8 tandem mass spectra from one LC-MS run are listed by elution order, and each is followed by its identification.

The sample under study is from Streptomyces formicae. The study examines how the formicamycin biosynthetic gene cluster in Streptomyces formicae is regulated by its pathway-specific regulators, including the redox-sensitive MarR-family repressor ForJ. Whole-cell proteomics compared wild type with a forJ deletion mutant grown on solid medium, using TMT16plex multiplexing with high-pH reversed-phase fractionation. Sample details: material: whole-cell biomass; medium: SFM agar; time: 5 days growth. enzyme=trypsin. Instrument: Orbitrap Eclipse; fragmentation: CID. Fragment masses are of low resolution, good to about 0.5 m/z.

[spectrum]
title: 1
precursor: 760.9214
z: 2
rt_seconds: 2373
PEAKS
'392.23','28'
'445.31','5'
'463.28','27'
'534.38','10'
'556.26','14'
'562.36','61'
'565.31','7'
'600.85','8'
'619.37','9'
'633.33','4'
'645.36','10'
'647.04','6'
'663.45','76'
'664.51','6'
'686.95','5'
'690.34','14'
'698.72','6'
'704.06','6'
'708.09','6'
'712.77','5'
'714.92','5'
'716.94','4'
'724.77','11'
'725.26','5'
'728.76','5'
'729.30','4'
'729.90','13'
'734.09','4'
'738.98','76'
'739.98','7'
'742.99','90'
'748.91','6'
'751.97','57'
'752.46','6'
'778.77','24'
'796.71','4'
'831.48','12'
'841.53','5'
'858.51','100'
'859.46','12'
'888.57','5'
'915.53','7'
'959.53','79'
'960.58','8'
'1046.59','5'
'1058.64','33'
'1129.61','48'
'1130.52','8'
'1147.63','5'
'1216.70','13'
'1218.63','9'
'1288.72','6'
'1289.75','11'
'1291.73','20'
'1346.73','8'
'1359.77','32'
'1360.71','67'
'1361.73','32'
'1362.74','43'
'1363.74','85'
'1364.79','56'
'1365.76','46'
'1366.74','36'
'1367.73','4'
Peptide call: [TMTpro]-SAVTPAGGTTAAGR (almost certain, 99%)
Modified residues: a TMTpro tag on the N-terminus | Mass error: +0.2 ppm | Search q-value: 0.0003 | Protein match: Anthranilate phosphoribosyltransferase (trpD, A0A291Q5S6)
Annotated peaks: 392.23 b1; 445.31 b2-H2O; 463.28 b2; 534.38 a3; 562.36 b3; 565.31 y13^2+; 633.33 y7; 645.36 b4-H2O; 663.45 b4; 664.51 b4 13C; 690.34 y8; 751.97 precursor-H2O^2+; 831.48 b6; 858.51 y10; 859.46 y10 13C; 888.57 b7; 959.53 y11; 960.58 y11 13C; 1046.59 b9; 1058.64 y12; 1129.61 y13; 1130.52 y13 13C; 1147.63 b10; 1218.63 b11; 1289.75 b12; 1346.73 b13

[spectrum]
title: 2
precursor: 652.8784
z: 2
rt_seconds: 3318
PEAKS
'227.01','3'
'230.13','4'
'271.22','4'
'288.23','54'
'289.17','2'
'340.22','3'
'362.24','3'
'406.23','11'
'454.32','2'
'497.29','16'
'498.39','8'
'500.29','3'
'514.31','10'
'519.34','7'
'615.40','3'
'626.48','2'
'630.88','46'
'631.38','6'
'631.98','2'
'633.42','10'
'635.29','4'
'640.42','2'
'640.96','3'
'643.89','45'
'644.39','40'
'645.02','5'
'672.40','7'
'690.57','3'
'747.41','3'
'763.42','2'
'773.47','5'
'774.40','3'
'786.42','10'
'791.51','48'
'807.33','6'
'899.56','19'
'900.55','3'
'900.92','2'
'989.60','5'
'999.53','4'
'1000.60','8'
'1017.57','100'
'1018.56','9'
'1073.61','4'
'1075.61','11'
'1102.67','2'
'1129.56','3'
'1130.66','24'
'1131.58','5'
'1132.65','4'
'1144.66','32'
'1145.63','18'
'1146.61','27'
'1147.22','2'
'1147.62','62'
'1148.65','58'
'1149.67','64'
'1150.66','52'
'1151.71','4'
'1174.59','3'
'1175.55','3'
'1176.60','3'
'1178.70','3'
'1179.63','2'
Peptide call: [TMTpro]-TLNGTPELR (almost certain, 99%)
Modified residues: a TMTpro tag on the N-terminus | Mass error: +0.1 ppm | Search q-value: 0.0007 | Protein match: Peptidase, M13 family (PepO) (KY5_7856, A0A291QN07)
Annotated peaks: 271.22 y2-NH3; 288.23 y2; 406.23 b1; 497.29 y4-NH3; 514.31 y4; 519.34 b2; 633.42 b3; 643.89 precursor-H2O^2+; 690.57 b4; 773.47 b5-H2O; 786.42 y7; 791.51 b5; 899.56 y8; 900.55 y8 13C; 989.60 a7; 999.53 b7-H2O; 1000.60 b7-NH3; 1017.57 b7; 1018.56 b7 13C; 1102.67 a8; 1130.66 b8; 1131.58 b8 13C

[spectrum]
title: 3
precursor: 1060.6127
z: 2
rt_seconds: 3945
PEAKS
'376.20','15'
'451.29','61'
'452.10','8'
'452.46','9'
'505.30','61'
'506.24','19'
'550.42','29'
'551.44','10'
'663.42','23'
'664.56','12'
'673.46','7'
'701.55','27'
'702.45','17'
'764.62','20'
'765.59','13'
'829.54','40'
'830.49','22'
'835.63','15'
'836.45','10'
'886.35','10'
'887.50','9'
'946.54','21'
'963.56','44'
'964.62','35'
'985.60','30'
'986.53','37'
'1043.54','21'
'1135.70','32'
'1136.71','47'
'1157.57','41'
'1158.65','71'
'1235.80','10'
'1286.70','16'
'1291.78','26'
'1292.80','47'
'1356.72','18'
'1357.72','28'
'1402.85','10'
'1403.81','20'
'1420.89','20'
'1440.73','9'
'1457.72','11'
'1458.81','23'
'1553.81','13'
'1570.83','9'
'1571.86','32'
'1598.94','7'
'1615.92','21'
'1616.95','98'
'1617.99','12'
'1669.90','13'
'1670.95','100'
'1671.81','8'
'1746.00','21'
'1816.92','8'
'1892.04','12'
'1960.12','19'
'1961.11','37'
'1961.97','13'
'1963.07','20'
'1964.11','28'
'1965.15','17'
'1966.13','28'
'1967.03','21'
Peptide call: [TMTpro]-AEPVQGVGDQATLVK[TMTpro] (almost certain, 99%)
Modified residues: a TMTpro tag on the N-terminus and a TMTpro tag on K15 | Mass error: -1.2 ppm | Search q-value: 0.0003 | Protein match: Secreted protein (KY5_4572c, A0A291QCS6)
Annotated peaks: 376.20 b1; 451.29 y1; 452.10 y1 13C; 505.30 b2; 506.24 b2 13C; 550.42 y2; 551.44 y2 13C; 663.42 y3; 664.56 y3 13C; 673.46 a4; 701.55 b4 or y11-H2O^2+; 764.62 y4; 829.54 b5; 830.49 b5 13C; 835.63 y5; 836.45 y5 13C; 946.54 y6-NH3; 963.56 y6; 985.60 b7; 1135.70 y8; 1157.57 b9; 1291.78 y10; 1356.72 b11; 1402.85 y11-NH3; 1440.73 b12-NH3; 1457.72 b12; 1553.81 b13-NH3; 1570.83 b13; 1598.94 y13-NH3; 1615.92 y13; 1669.90 b14

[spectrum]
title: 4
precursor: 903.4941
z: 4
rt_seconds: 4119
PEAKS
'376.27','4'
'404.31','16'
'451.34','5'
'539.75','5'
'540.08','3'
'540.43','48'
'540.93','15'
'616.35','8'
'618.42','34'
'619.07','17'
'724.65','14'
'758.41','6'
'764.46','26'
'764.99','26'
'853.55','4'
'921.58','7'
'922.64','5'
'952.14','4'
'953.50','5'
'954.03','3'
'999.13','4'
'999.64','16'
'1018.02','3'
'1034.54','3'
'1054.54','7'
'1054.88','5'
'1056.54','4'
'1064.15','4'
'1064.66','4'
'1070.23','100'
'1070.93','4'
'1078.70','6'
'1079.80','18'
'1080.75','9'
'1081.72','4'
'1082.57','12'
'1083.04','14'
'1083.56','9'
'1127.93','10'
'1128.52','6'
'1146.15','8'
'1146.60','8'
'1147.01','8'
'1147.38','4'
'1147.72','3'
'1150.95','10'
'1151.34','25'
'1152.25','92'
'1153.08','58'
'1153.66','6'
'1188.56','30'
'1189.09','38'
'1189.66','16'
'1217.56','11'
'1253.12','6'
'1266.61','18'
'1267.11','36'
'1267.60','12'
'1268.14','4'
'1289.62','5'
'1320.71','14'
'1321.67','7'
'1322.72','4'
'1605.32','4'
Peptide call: [TMTpro]-VPDAAYLNGDGSVARDEEPDGVPVK[TMTpro]K[TMTpro] (almost certain, 99%)
Modified residues: a TMTpro tag on the N-terminus, a TMTpro tag on K25 and a TMTpro tag on K26 | Mass error: +0.4 ppm | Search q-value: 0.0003 | Protein match: Ribosome hibernation promoting factor (hpf, A0A291Q904)
Annotated peaks: 376.27 a1; 404.31 b1; 451.34 y1; 540.43 y4^2+; 616.35 b3; 618.42 y6^2+; 724.65 y8^2+; 758.41 b5; 764.46 y16^3+; 853.55 y10^2+; 921.58 b6; 922.64 b6 13C; 952.14 y21^3+; 953.50 b16^2+; 999.64 y23^3+; 1018.02 b17^2+; 1034.54 b7; 1070.23 y25^3+; 1079.80 y4; 1080.75 y4 13C; 1082.57 b18^2+; 1146.60 y16^2+; 1188.56 b20^2+; 1217.56 b21^2+; 1267.11 b22^2+; 1320.71 b10; 1321.67 b10 13C

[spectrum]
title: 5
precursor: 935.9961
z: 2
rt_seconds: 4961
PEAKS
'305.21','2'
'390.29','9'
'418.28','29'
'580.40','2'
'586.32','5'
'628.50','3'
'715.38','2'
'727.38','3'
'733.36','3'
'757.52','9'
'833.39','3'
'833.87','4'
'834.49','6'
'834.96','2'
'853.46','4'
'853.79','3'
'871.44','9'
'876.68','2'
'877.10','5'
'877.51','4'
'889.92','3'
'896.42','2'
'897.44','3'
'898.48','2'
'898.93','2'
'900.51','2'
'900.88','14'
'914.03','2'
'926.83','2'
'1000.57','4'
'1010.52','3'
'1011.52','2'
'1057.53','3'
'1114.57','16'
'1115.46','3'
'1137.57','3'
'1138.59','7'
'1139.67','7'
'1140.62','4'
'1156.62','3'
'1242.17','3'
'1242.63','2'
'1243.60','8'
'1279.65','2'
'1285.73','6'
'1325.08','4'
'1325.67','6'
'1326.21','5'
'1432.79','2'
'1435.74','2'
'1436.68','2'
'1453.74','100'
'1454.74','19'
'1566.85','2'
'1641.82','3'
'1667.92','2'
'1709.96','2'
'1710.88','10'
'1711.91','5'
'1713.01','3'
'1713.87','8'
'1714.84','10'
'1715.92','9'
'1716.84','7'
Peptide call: [TMTpro]-LPLEGGEGVEFTYR (almost certain, 99%)
Modified residues: a TMTpro tag on the N-terminus | Mass error: -1.1 ppm | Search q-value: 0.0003 | Protein match: Glycogen debranching enzyme (KY5_2555c, A0A291Q7W4)
Annotated peaks: 390.29 a1; 418.28 b1; 586.32 y4; 628.50 b3; 715.38 y5; 727.38 y13^2+; 757.52 b4; 871.44 y7; 1114.57 y10; 1115.46 y10 13C; 1138.59 b9-H2O; 1156.62 b9; 1243.60 y11; 1285.73 b10; 1432.79 b11; 1435.74 y13-H2O; 1436.68 y13-NH3; 1453.74 y13; 1454.74 y13 13C

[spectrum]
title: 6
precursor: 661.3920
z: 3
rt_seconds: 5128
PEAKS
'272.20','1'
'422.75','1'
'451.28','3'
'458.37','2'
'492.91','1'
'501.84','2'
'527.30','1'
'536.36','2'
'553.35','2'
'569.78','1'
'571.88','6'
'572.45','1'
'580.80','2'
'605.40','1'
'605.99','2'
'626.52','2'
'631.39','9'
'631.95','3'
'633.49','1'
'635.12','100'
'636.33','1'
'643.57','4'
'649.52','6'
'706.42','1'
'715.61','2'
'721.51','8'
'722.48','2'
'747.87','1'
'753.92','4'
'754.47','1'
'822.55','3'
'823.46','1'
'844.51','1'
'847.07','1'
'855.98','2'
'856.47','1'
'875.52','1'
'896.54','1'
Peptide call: [TMTpro]-LLAIEASSATPAPALPR (highly likely, 90%)
Modified residues: a TMTpro tag on the N-terminus | Mass error: +0.5 ppm | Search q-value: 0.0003 | Protein match: Secreted protein (KY5_4465, A0A291QDE5)
Annotated peaks: 458.37 b6^2+; 571.88 b9-H2O^2+; 631.39 b10^2+; 721.51 y7; 722.48 y7 13C; 822.55 y8; 823.46 y8 13C

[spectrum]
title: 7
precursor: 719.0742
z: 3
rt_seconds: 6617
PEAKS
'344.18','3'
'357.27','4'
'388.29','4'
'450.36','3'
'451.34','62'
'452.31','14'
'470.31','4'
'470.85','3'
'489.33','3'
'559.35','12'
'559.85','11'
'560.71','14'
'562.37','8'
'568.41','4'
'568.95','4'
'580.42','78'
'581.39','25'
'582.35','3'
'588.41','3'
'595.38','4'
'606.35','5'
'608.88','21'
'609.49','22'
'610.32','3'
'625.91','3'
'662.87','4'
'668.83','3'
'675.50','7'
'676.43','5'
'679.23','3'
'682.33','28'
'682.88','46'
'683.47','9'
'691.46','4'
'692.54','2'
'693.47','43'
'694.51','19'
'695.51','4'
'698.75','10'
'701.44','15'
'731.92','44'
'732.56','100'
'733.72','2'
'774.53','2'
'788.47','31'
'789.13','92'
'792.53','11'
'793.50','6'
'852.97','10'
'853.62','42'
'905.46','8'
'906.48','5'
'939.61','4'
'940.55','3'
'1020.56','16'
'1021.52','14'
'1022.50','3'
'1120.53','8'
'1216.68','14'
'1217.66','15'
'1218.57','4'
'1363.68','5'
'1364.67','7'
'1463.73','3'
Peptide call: [TMTpro]-WWDIDPVFVLEK[TMTpro] (almost certain, 99%)
Modified residues: a TMTpro tag on the N-terminus and a TMTpro tag on K12 | Mass error: -0.1 ppm | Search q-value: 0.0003 | Protein match: Ribosomal-protein-S18p-alanine acetyltransferase (KY5_4840, A0A291QE62)
Annotated peaks: 451.34 y1; 452.31 y1 13C; 470.31 y5^2+; 559.35 b6^2+ or y7-H2O^2+; 562.37 y2-H2O; 568.41 y7^2+; 580.42 y2; 581.39 y2 13C; 608.88 b7^2+; 625.91 y8^2+; 675.50 y3-H2O; 682.33 b8^2+ or y9^2+; 693.47 y3; 694.51 y3 13C; 731.92 b9^2+; 788.47 b10^2+; 792.53 y4; 793.50 y4 13C; 852.97 b11^2+; 905.46 b4; 906.48 b4 13C; 939.61 y5; 940.55 y5 13C; 1020.56 b5; 1216.68 b7; 1363.68 b8

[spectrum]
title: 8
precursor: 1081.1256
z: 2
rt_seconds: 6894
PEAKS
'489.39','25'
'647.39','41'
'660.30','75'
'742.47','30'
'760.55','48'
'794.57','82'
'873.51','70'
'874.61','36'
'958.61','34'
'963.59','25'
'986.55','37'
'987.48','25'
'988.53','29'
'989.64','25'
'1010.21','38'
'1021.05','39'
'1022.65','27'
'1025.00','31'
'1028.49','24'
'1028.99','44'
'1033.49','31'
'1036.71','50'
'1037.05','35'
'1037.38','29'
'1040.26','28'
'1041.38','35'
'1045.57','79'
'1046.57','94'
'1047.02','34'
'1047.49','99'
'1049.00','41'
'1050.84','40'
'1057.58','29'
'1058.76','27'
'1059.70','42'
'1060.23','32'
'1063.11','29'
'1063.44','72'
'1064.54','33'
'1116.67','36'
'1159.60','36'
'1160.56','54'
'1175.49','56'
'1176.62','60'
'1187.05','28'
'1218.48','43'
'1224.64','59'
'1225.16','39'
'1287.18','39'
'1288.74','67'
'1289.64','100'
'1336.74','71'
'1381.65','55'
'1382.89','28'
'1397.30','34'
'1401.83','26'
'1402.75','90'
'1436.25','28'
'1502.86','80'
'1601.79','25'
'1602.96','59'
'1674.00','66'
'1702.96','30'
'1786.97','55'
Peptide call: [TMTpro]-AIASLLIEGLTDAEIATR (almost certain, 99%)
Modified residues: a TMTpro tag on the N-terminus | Mass error: +1.9 ppm | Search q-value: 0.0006 | Protein match: Regulatory protein (KY5_4238c, A0A291QCL9)
Annotated peaks: 489.39 b2; 647.39 b4; 660.30 y6; 742.47 b5-H2O; 760.55 b5; 873.51 b6; 874.61 b6 13C; 986.55 b7; 987.48 b7 13C; 1028.49 y10-H2O; 1046.57 y10; 1175.49 y11; 1288.74 y12; 1401.83 y13; 1601.79 y15